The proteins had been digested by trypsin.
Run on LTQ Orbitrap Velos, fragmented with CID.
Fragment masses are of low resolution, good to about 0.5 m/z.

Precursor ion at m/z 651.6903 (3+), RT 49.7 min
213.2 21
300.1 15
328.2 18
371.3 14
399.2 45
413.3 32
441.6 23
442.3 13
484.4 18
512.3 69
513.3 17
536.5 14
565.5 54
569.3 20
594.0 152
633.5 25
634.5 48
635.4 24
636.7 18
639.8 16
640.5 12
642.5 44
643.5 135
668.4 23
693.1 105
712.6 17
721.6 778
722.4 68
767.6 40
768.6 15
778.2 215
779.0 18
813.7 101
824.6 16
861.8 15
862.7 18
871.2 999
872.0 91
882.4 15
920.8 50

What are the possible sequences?
* IVDAIGVVGGTNIQFAHNK (confidence 99%)

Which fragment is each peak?
b2 213.2, b4 399.2, b5 512.3, b5 M+1 513.3, y10++ 565.5, y11++ 594.0, y12-H2O++ 634.5, y12++ 643.5, b7 668.4, y13++ 693.1, y14++ 721.6, b8 767.6, b8 M+1 768.6, y15++ 778.2, y16++ 813.7, y17++ 871.2, y18++ 920.8

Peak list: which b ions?
b2, b4, b5, b7 and b8.

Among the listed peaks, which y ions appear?
y10, y11, y12, y13, y14, y15, y16, y17 and y18.